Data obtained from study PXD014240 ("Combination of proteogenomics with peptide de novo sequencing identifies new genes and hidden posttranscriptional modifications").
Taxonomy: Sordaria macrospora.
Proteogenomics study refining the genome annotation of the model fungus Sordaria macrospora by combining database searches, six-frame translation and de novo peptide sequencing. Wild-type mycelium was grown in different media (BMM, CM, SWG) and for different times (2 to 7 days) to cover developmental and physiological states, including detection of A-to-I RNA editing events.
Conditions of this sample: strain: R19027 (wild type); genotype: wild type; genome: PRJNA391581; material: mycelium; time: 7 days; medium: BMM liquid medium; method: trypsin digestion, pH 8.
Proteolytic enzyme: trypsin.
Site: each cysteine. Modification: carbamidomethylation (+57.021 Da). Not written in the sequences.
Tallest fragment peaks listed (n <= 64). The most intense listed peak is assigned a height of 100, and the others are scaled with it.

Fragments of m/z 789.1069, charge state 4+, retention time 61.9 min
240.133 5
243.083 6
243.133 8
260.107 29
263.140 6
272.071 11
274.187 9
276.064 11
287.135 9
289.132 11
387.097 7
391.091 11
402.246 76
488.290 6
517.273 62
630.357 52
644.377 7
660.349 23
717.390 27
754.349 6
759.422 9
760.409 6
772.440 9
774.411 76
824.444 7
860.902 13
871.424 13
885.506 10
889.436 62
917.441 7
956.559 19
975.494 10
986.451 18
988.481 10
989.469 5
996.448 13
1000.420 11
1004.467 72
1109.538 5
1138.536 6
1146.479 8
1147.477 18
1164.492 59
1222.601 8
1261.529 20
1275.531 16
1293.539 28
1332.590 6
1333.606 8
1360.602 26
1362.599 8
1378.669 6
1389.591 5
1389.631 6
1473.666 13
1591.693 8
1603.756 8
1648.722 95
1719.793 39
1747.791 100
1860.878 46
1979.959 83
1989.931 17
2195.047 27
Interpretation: VCKPGGYIEHMDFGGVIECDDGSLDGAVR 99%
Calculated mass: 3152.4002 Da
Precursor mass error: -0.5 ppm
Intensity explained: 64%
Cleavages seen: 14 of 28
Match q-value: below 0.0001
Species: Sordaria macrospora
Order not shown by the fragments: V1-C2, K3-P4, G5-G14, C19-D20, G26-A27, V28-R29
Fragment annotation:
240.133 5 ?
243.083 6 ?
243.133 8 b4++
260.107 29 b2
263.140 6 ?
272.071 11 ?
274.187 9 y2
276.064 11 int(CD)
287.135 9 ?
289.132 11 int(CK)
387.097 7 ?
391.091 11 int(CDD)
402.246 76 y4
488.290 6 ?
517.273 62 y5
630.357 52 y6
644.377 7 ?
660.349 23 ?
717.390 27 y7
754.349 6 ?
759.422 9 ?
760.409 6 ?
772.440 9 ?
774.411 76 y8
824.444 7 ?
860.902 13 ?
871.424 13 y9-H2O
885.506 10 ?
889.436 62 y9
917.441 7 ?
956.559 19 ?
975.494 10 ?
986.451 18 y10-H2O
988.481 10 ?
989.469 5 ?
996.448 13 ?
1000.420 11 ?
1004.467 72 ?
1109.538 5 ?
1138.536 6 ?
1146.479 8 y11-H2O
1147.477 18 y11-NH3
1164.492 59 y11
1222.601 8 ?
1261.529 20 ?
1275.531 16 y12-H2O
1293.539 28 y12
1332.590 6 ?
1333.606 8 ?
1360.602 26 ?
1362.599 8 ?
1378.669 6 ?
1389.591 5 y13-NH3
1389.631 6 ?
1473.666 13 ?
1591.693 8 b14
1603.756 8 ?
1648.722 95 b15
1719.793 39 a16
1747.791 100 b16
1860.878 46 b17
1979.959 83 ?
1989.931 17 b18
2195.047 27 ?